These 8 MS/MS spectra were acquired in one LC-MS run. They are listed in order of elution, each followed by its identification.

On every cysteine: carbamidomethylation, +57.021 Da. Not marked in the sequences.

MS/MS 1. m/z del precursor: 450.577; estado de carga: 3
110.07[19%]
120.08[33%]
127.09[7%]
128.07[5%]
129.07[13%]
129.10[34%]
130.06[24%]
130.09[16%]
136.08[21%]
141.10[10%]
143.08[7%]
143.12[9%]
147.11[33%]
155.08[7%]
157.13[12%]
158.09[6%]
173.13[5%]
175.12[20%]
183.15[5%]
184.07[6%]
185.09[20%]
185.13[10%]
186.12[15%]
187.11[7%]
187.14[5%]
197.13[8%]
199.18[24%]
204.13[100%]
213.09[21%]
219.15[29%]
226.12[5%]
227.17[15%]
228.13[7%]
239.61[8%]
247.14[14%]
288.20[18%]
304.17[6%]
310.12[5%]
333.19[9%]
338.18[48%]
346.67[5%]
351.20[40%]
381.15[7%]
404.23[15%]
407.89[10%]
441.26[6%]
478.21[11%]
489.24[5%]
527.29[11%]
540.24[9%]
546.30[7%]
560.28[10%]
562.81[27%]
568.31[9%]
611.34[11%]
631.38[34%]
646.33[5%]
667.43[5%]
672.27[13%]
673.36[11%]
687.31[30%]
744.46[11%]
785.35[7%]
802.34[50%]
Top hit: AGPAGDHITLELR
Posterior probability: 0.99
Other candidates: none
PTMs: none; Source protein: Contactin-associated protein-like 4 (Cntnap4, Q99P47); Residues the ladder does not order: A1-G2, G5-D6, T9-E11
Labelled peaks:
110.07[19%] (immonium H)
120.08[33%] (unassigned)
127.09[7%] (unassigned)
128.07[5%] (unassigned)
129.07[13%] (b2)
129.10[34%] (unassigned)
130.06[24%] (unassigned)
130.09[16%] (unassigned)
136.08[21%] (unassigned)
141.10[10%] (unassigned)
143.08[7%] (unassigned)
143.12[9%] (unassigned)
147.11[33%] (unassigned)
155.08[7%] (unassigned)
157.13[12%] (unassigned)
158.09[6%] (y1-NH3)
173.13[5%] (unassigned)
175.12[20%] (y1)
183.15[5%] (unassigned)
184.07[6%] (unassigned)
185.09[20%] (unassigned)
185.13[10%] (unassigned)
186.12[15%] (unassigned)
187.11[7%] (unassigned)
187.14[5%] (unassigned)
197.13[8%] (unassigned)
199.18[24%] (unassigned)
204.13[100%] (unassigned)
213.09[21%] (unassigned)
219.15[29%] (unassigned)
226.12[5%] (b3)
227.17[15%] (unassigned)
228.13[7%] (unassigned)
239.61[8%] (unassigned)
247.14[14%] (unassigned)
288.20[18%] (y2)
304.17[6%] (unassigned)
310.12[5%] (unassigned)
333.19[9%] (unassigned)
338.18[48%] (unassigned)
346.67[5%] (unassigned)
351.20[40%] (unassigned)
381.15[7%] (unassigned)
404.23[15%] (unassigned)
407.89[10%] (y11 3+)
441.26[6%] (y7 2+)
478.21[11%] (unassigned)
489.24[5%] (unassigned)
527.29[11%] (y9 2+)
540.24[9%] (unassigned)
546.30[7%] (unassigned)
560.28[10%] (unassigned)
562.81[27%] (y10 2+)
568.31[9%] (unassigned)
611.34[11%] (y11 2+)
631.38[34%] (y5)
646.33[5%] (unassigned)
667.43[5%] (unassigned)
672.27[13%] (unassigned)
673.36[11%] (unassigned)
687.31[30%] (unassigned)
744.46[11%] (y6)
785.35[7%] (unassigned)
802.34[50%] (unassigned)

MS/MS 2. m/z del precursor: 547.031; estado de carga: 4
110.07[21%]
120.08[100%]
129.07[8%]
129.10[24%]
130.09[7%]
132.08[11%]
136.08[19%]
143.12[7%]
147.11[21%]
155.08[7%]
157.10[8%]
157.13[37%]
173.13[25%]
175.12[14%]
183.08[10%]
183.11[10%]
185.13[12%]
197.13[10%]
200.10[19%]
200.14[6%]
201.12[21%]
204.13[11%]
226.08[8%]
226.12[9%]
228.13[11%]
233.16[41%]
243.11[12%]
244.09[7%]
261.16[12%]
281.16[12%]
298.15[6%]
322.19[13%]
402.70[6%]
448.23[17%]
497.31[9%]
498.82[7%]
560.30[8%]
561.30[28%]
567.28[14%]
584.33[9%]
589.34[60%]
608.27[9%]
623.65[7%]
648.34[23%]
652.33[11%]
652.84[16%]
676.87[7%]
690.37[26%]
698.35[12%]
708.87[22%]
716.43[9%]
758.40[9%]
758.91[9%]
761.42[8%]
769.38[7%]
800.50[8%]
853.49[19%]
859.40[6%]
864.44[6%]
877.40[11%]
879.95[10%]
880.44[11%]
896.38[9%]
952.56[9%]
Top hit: ALNQDQVIAVHIDNGFM[Oxidation]RK
Posterior probability: 0.90
Other candidates: none
PTMs: oxidation on M17; Source protein: GMP synthase [glutamine-hydrolyzing] (Gmps, Q3THK7); Residues the ladder does not order: A1-L2, N3-Q4, D5-Q6, A9-V10, H11-R18
Labelled peaks:
110.07[21%] (immonium H)
120.08[100%] (immonium F)
129.07[8%] (unassigned)
129.10[24%] (y1-H2O)
130.09[7%] (y1-NH3)
132.08[11%] (unassigned)
136.08[19%] (unassigned)
143.12[7%] (unassigned)
147.11[21%] (y1)
155.08[7%] (unassigned)
157.10[8%] (unassigned)
157.13[37%] (a2)
173.13[25%] (unassigned)
175.12[14%] (unassigned)
183.08[10%] (unassigned)
183.11[10%] (unassigned)
185.13[12%] (b2)
197.13[10%] (unassigned)
200.10[19%] (unassigned)
200.14[6%] (unassigned)
201.12[21%] (unassigned)
204.13[11%] (unassigned)
226.08[8%] (unassigned)
226.12[9%] (unassigned)
228.13[11%] (unassigned)
233.16[41%] (unassigned)
243.11[12%] (unassigned)
244.09[7%] (unassigned)
261.16[12%] (unassigned)
281.16[12%] (b3-H2O)
298.15[6%] (unassigned)
322.19[13%] (unassigned)
402.70[6%] (unassigned)
448.23[17%] (unassigned)
497.31[9%] (unassigned)
498.82[7%] (unassigned)
560.30[8%] (unassigned)
561.30[28%] (unassigned)
567.28[14%] (y9 2+)
584.33[9%] (unassigned)
589.34[60%] (unassigned)
608.27[9%] (unassigned)
623.65[7%] (unassigned)
648.34[23%] (unassigned)
652.33[11%] (y11 2+)
652.84[16%] (y11 2+ isotope)
676.87[7%] (y12-CH4SO 2+)
690.37[26%] (unassigned)
698.35[12%] (unassigned)
708.87[22%] (y12 2+)
716.43[9%] (unassigned)
758.40[9%] (y13 2+)
758.91[9%] (y13 2+ isotope)
761.42[8%] (unassigned)
769.38[7%] (b7)
800.50[8%] (unassigned)
853.49[19%] (unassigned)
859.40[6%] (unassigned)
864.44[6%] (b8-H2O)
877.40[11%] (unassigned)
879.95[10%] (y15 2+)
880.44[11%] (unassigned)
896.38[9%] (unassigned)
952.56[9%] (unassigned)

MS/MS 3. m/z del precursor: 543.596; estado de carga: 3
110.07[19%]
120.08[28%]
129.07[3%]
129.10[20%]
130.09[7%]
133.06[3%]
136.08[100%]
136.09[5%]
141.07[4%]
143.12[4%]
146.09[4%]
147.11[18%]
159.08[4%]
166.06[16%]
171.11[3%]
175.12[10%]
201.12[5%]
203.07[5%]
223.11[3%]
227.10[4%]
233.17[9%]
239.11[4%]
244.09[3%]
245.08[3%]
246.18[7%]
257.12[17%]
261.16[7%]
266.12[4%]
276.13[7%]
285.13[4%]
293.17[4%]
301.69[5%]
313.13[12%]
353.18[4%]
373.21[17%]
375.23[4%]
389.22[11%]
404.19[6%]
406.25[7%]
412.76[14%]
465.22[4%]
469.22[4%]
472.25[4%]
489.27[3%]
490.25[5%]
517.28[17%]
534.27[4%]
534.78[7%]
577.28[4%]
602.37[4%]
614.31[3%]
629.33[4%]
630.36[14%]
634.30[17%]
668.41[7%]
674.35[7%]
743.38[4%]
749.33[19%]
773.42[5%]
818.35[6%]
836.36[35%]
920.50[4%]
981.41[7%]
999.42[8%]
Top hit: LFQQIYSDGSDEVK
Posterior probability: 0.99
Other candidates: none
PTMs: none; Residues the ladder does not order: L1-F2
Labelled peaks:
110.07[19%] (unassigned)
120.08[28%] (immonium F)
129.07[3%] (unassigned)
129.10[20%] (y1-H2O)
130.09[7%] (y1-NH3)
133.06[3%] (unassigned)
136.08[100%] (immonium Y)
136.09[5%] (unassigned)
141.07[4%] (unassigned)
143.12[4%] (unassigned)
146.09[4%] (unassigned)
147.11[18%] (y1)
159.08[4%] (unassigned)
166.06[16%] (unassigned)
171.11[3%] (unassigned)
175.12[10%] (unassigned)
201.12[5%] (unassigned)
203.07[5%] (int. SD)
223.11[3%] (unassigned)
227.10[4%] (unassigned)
233.17[9%] (a2)
239.11[4%] (unassigned)
244.09[3%] (unassigned)
245.08[3%] (int. DE)
246.18[7%] (y2)
257.12[17%] (int. QQ)
261.16[7%] (b2)
266.12[4%] (unassigned)
276.13[7%] (int. FQ)
285.13[4%] (unassigned)
293.17[4%] (unassigned)
301.69[5%] (unassigned)
313.13[12%] (unassigned)
353.18[4%] (unassigned)
373.21[17%] (unassigned)
375.23[4%] (y3)
389.22[11%] (b3)
404.19[6%] (int. FQQ)
406.25[7%] (unassigned)
412.76[14%] (unassigned)
465.22[4%] (unassigned)
469.22[4%] (unassigned)
472.25[4%] (unassigned)
489.27[3%] (unassigned)
490.25[5%] (y4)
517.28[17%] (b4)
534.27[4%] (unassigned)
534.78[7%] (unassigned)
577.28[4%] (y5)
602.37[4%] (unassigned)
614.31[3%] (unassigned)
629.33[4%] (unassigned)
630.36[14%] (b5)
634.30[17%] (y6)
668.41[7%] (unassigned)
674.35[7%] (unassigned)
743.38[4%] (unassigned)
749.33[19%] (y7)
773.42[5%] (unassigned)
818.35[6%] (y8-H2O)
836.36[35%] (y8)
920.50[4%] (unassigned)
981.41[7%] (y9-H2O)
999.42[8%] (y9)

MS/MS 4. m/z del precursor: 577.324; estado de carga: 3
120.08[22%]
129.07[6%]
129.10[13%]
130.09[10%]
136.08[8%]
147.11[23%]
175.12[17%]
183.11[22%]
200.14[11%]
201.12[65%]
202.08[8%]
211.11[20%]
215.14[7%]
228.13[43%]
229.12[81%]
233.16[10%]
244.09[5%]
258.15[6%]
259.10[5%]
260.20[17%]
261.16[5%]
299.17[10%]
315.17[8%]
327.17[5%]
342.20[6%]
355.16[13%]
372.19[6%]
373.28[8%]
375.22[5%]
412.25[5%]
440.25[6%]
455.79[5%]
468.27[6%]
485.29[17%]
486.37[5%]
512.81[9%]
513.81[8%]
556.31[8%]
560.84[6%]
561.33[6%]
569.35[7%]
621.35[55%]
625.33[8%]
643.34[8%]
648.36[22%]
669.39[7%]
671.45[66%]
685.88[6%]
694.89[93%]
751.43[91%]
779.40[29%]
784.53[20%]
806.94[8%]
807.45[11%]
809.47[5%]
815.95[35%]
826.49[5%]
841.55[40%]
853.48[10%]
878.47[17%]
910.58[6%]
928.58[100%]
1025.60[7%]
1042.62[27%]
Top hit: VEIFSQSLLVEPGRR
Posterior probability: 0.99
Other candidates: none
PTMs: none; Source protein: Microtubule-associated protein (Mapt, A2A5Y6); Residues the ladder does not order: S5-Q6, S7-L8, L9-E11, P12-R14
Labelled peaks:
120.08[22%] (immonium F)
129.07[6%] (unassigned)
129.10[13%] (unassigned)
130.09[10%] (unassigned)
136.08[8%] (unassigned)
147.11[23%] (unassigned)
175.12[17%] (y1)
183.11[22%] (unassigned)
200.14[11%] (unassigned)
201.12[65%] (a2)
202.08[8%] (unassigned)
211.11[20%] (b2-H2O)
215.14[7%] (unassigned)
228.13[43%] (unassigned)
229.12[81%] (b2)
233.16[10%] (int. IF-CO)
244.09[5%] (unassigned)
258.15[6%] (unassigned)
259.10[5%] (unassigned)
260.20[17%] (unassigned)
261.16[5%] (int. IF)
299.17[10%] (unassigned)
315.17[8%] (unassigned)
327.17[5%] (unassigned)
342.20[6%] (b3)
355.16[13%] (unassigned)
372.19[6%] (unassigned)
373.28[8%] (unassigned)
375.22[5%] (unassigned)
412.25[5%] (unassigned)
440.25[6%] (unassigned)
455.79[5%] (unassigned)
468.27[6%] (y4-NH3)
485.29[17%] (y4)
486.37[5%] (unassigned)
512.81[9%] (unassigned)
513.81[8%] (y9 2+)
556.31[8%] (unassigned)
560.84[6%] (unassigned)
561.33[6%] (unassigned)
569.35[7%] (unassigned)
621.35[55%] (y11 2+)
625.33[8%] (unassigned)
643.34[8%] (unassigned)
648.36[22%] (unassigned)
669.39[7%] (unassigned)
671.45[66%] (unassigned)
685.88[6%] (y12-H2O 2+)
694.89[93%] (y12 2+)
751.43[91%] (y13 2+)
779.40[29%] (unassigned)
784.53[20%] (unassigned)
806.94[8%] (y14-H2O 2+)
807.45[11%] (y14-H2O 2+ isotope)
809.47[5%] (y7-NH3)
815.95[35%] (y14 2+)
826.49[5%] (y7)
841.55[40%] (unassigned)
853.48[10%] (unassigned)
878.47[17%] (unassigned)
910.58[6%] (unassigned)
928.58[100%] (unassigned)
1025.60[7%] (unassigned)
1042.62[27%] (unassigned)

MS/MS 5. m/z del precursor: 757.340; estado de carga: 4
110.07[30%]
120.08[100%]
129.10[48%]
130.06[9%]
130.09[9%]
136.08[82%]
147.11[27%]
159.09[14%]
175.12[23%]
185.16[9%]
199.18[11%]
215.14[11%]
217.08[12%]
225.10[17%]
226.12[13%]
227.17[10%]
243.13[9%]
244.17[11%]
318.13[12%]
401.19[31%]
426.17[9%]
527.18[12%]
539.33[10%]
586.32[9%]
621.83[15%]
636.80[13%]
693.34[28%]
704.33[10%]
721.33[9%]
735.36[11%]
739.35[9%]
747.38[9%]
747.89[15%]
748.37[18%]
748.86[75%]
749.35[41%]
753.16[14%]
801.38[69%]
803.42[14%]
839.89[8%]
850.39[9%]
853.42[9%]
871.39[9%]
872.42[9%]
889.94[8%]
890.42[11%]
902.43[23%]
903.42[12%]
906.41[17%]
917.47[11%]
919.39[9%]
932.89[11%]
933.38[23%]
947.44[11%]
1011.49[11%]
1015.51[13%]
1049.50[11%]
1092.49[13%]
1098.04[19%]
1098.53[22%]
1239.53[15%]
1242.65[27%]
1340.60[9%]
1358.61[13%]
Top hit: TDYM[Oxidation]VGSYGPRAEEYEFLTPMEEAPK
Posterior probability: 0.90
Other candidates: none
PTMs: oxidation on M4; Source protein: Rho GDP-dissociation inhibitor 1 (Arhgdia, Q99PT1); Residues the ladder does not order: T1-D2, Y3-M4, V5-E16, M21-A24
Labelled peaks:
110.07[30%] (unassigned)
120.08[100%] (immonium F)
129.10[48%] (y1-H2O)
130.06[9%] (unassigned)
130.09[9%] (y1-NH3)
136.08[82%] (immonium Y)
147.11[27%] (y1)
159.09[14%] (unassigned)
175.12[23%] (unassigned)
185.16[9%] (unassigned)
199.18[11%] (unassigned)
215.14[11%] (unassigned)
217.08[12%] (b2)
225.10[17%] (unassigned)
226.12[13%] (unassigned)
227.17[10%] (unassigned)
243.13[9%] (unassigned)
244.17[11%] (y2)
318.13[12%] (unassigned)
401.19[31%] (y7 2+)
426.17[9%] (unassigned)
527.18[12%] (b4)
539.33[10%] (unassigned)
586.32[9%] (unassigned)
621.83[15%] (unassigned)
636.80[13%] (unassigned)
693.34[28%] (unassigned)
704.33[10%] (y6)
721.33[9%] (unassigned)
735.36[11%] (unassigned)
739.35[9%] (unassigned)
747.38[9%] (unassigned)
747.89[15%] (unassigned)
748.37[18%] (unassigned)
748.86[75%] (unassigned)
749.35[41%] (unassigned)
753.16[14%] (unassigned)
801.38[69%] (y7)
803.42[14%] (unassigned)
839.89[8%] (unassigned)
850.39[9%] (unassigned)
853.42[9%] (unassigned)
871.39[9%] (unassigned)
872.42[9%] (unassigned)
889.94[8%] (unassigned)
890.42[11%] (unassigned)
902.43[23%] (y8)
903.42[12%] (unassigned)
906.41[17%] (unassigned)
917.47[11%] (unassigned)
919.39[9%] (unassigned)
932.89[11%] (b16 2+)
933.38[23%] (unassigned)
947.44[11%] (unassigned)
1011.49[11%] (unassigned)
1015.51[13%] (y9)
1049.50[11%] (unassigned)
1092.49[13%] (unassigned)
1098.04[19%] (unassigned)
1098.53[22%] (unassigned)
1239.53[15%] (unassigned)
1242.65[27%] (unassigned)
1340.60[9%] (unassigned)
1358.61[13%] (unassigned)

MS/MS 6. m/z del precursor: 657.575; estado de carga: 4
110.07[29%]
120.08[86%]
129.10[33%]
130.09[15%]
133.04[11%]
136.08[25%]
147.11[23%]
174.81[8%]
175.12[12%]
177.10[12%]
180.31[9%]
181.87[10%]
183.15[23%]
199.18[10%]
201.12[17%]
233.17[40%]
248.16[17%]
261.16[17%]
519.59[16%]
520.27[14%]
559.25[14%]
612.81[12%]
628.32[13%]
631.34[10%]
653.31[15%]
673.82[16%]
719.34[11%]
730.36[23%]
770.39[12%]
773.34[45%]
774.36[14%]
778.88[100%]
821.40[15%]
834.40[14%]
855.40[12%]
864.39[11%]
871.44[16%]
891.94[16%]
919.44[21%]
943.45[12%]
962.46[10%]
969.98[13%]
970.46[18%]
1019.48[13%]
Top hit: VPM[Oxidation]NTVDLGQPIEEWRDLQGGEK
Posterior probability: 0.90
Other candidates: none
PTMs: oxidation on M3; Residues the ladder does not order: V1-T5, V6-D7, E13-D17, L18-E22
Labelled peaks:
110.07[29%] (unassigned)
120.08[86%] (unassigned)
129.10[33%] (y1-H2O)
130.09[15%] (y1-NH3)
133.04[11%] (unassigned)
136.08[25%] (unassigned)
147.11[23%] (y1)
174.81[8%] (unassigned)
175.12[12%] (unassigned)
177.10[12%] (unassigned)
180.31[9%] (unassigned)
181.87[10%] (unassigned)
183.15[23%] (unassigned)
199.18[10%] (unassigned)
201.12[17%] (unassigned)
233.17[40%] (unassigned)
248.16[17%] (unassigned)
261.16[17%] (unassigned)
519.59[16%] (y13 3+)
520.27[14%] (unassigned)
559.25[14%] (b5)
612.81[12%] (unassigned)
628.32[13%] (unassigned)
631.34[10%] (y6)
653.31[15%] (p-NH3 4+)
673.82[16%] (y11 2+)
719.34[11%] (unassigned)
730.36[23%] (y12 2+)
770.39[12%] (y13-NH3 2+)
773.34[45%] (b7)
774.36[14%] (unassigned)
778.88[100%] (y13 2+)
821.40[15%] (unassigned)
834.40[14%] (y14-NH3 2+)
855.40[12%] (unassigned)
864.39[11%] (unassigned)
871.44[16%] (y15 2+)
891.94[16%] (unassigned)
919.44[21%] (y16-NH3 2+)
943.45[12%] (b9)
962.46[10%] (unassigned)
969.98[13%] (unassigned)
970.46[18%] (unassigned)
1019.48[13%] (unassigned)

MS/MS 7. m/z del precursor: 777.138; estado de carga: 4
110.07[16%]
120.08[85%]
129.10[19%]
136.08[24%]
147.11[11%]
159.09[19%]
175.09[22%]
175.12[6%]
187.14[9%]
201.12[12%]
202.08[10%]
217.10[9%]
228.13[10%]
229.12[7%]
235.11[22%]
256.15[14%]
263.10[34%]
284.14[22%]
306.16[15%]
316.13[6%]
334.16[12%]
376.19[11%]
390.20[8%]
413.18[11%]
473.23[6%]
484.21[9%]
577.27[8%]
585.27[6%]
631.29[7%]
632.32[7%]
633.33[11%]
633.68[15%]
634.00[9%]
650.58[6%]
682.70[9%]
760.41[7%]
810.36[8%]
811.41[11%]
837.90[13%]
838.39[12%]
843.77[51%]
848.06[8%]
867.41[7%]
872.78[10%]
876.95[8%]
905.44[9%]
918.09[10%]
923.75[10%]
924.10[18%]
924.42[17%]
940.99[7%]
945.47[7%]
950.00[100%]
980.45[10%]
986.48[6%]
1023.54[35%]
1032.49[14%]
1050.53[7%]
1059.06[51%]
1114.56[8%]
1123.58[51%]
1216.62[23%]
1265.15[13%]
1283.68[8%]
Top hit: FDLNSPWEAFPAYRQPPESLKLEAGDK
Posterior probability: 0.99
Other candidates: none
PTMs: none; Source protein: NADH dehydrogenase [ubiquinone] iron-sulfur protein 3, mitochondrial (Ndufs3, Q9DCT2); Residues the ladder does not order: F1-D2, P11-Q15, P16-L20, L22-E23, A24-D26
Labelled peaks:
110.07[16%] (unassigned)
120.08[85%] (immonium F)
129.10[19%] (y1-H2O)
136.08[24%] (immonium Y)
147.11[11%] (y1)
159.09[19%] (immonium W)
175.09[22%] (unassigned)
175.12[6%] (unassigned)
187.14[9%] (unassigned)
201.12[12%] (int. SL)
202.08[10%] (int. NS)
217.10[9%] (unassigned)
228.13[10%] (int. LN)
229.12[7%] (int. DL)
235.11[22%] (a2)
256.15[14%] (int. PW-CO)
263.10[34%] (b2)
284.14[22%] (int. PW)
306.16[15%] (unassigned)
316.13[6%] (int. WE)
334.16[12%] (unassigned)
376.19[11%] (b3)
390.20[8%] (y4)
413.18[11%] (int. PWE)
473.23[6%] (unassigned)
484.21[9%] (unassigned)
577.27[8%] (b5)
585.27[6%] (unassigned)
631.29[7%] (int. PWEAF)
632.32[7%] (y6)
633.33[11%] (y12-H2O 2+)
633.68[15%] (y17 3+)
634.00[9%] (unassigned)
650.58[6%] (unassigned)
682.70[9%] (y18 3+)
760.41[7%] (y7)
810.36[8%] (unassigned)
811.41[11%] (y21 3+)
837.90[13%] (unassigned)
838.39[12%] (unassigned)
843.77[51%] (y22 3+)
848.06[8%] (unassigned)
867.41[7%] (unassigned)
872.78[10%] (y23 3+)
876.95[8%] (unassigned)
905.44[9%] (unassigned)
918.09[10%] (unassigned)
923.75[10%] (unassigned)
924.10[18%] (unassigned)
924.42[17%] (unassigned)
940.99[7%] (y17-H2O 2+)
945.47[7%] (unassigned)
950.00[100%] (y17 2+)
980.45[10%] (unassigned)
986.48[6%] (unassigned)
1023.54[35%] (y18 2+)
1032.49[14%] (unassigned)
1050.53[7%] (y19-NH3 2+)
1059.06[51%] (y19 2+)
1114.56[8%] (y20-H2O 2+)
1123.58[51%] (y20 2+)
1216.62[23%] (y21 2+)
1265.15[13%] (y22 2+)
1283.68[8%] (y12)

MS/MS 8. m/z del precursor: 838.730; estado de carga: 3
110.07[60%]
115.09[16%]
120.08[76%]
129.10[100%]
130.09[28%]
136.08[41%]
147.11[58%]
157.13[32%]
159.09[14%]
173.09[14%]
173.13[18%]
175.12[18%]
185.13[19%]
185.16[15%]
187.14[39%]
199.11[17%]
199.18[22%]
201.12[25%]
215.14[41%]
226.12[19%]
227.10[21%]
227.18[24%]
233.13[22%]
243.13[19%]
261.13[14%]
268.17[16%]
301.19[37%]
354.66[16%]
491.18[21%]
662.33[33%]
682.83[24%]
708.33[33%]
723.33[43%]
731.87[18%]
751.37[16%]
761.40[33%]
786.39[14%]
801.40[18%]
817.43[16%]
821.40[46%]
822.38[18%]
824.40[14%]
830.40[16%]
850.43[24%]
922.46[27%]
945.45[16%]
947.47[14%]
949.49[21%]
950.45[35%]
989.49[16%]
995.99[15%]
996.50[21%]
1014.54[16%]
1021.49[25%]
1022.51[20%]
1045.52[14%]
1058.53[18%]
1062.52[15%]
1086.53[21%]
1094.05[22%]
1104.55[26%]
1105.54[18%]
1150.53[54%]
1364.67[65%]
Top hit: RDFM[Oxidation]AALEAEPYDDIVGETVEK
Posterior probability: 0.90
Other candidates: none
PTMs: oxidation on M4; Source protein: Microtubule-associated protein 4 (Map4, P27546); Residues the ladder does not order: R1-A6, P11-Y12, D13-I15, G17-E21
Labelled peaks:
110.07[60%] (unassigned)
115.09[16%] (unassigned)
120.08[76%] (immonium F)
129.10[100%] (y1-H2O)
130.09[28%] (y1-NH3)
136.08[41%] (immonium Y)
147.11[58%] (y1)
157.13[32%] (unassigned)
159.09[14%] (unassigned)
173.09[14%] (unassigned)
173.13[18%] (unassigned)
175.12[18%] (unassigned)
185.13[19%] (unassigned)
185.16[15%] (unassigned)
187.14[39%] (unassigned)
199.11[17%] (unassigned)
199.18[22%] (unassigned)
201.12[25%] (unassigned)
215.14[41%] (unassigned)
226.12[19%] (unassigned)
227.10[21%] (unassigned)
227.18[24%] (unassigned)
233.13[22%] (unassigned)
243.13[19%] (unassigned)
261.13[14%] (unassigned)
268.17[16%] (unassigned)
301.19[37%] (unassigned)
354.66[16%] (b6 2+)
491.18[21%] (int. PYDD)
662.33[33%] (y6)
682.83[24%] (y12 2+)
708.33[33%] (b6)
723.33[43%] (unassigned)
731.87[18%] (unassigned)
751.37[16%] (unassigned)
761.40[33%] (y7)
786.39[14%] (unassigned)
801.40[18%] (unassigned)
817.43[16%] (unassigned)
821.40[46%] (b7)
822.38[18%] (unassigned)
824.40[14%] (unassigned)
830.40[16%] (unassigned)
850.43[24%] (unassigned)
922.46[27%] (unassigned)
945.45[16%] (unassigned)
947.47[14%] (unassigned)
949.49[21%] (unassigned)
950.45[35%] (b8)
989.49[16%] (unassigned)
995.99[15%] (unassigned)
996.50[21%] (unassigned)
1014.54[16%] (unassigned)
1021.49[25%] (b9)
1022.51[20%] (unassigned)
1045.52[14%] (unassigned)
1058.53[18%] (unassigned)
1062.52[15%] (unassigned)
1086.53[21%] (y10-H2O)
1094.05[22%] (unassigned)
1104.55[26%] (y10)
1105.54[18%] (unassigned)
1150.53[54%] (b10)
1364.67[65%] (y12)

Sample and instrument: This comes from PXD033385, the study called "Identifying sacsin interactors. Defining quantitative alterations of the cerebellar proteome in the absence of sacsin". The study covers Homo sapiens and Mus musculus. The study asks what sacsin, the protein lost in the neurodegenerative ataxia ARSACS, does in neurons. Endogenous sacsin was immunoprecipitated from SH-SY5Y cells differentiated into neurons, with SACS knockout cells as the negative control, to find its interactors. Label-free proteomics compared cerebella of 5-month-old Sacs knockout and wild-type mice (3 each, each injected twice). Experimental condition: strain: C57BL/6; material: cerebellum; genotype: wild type; extract: whole tissue lysate (8 M urea); method: Orbitrap Exploris 480. Digestion: trypsin. Tandem mass spectra were obtained by HCD.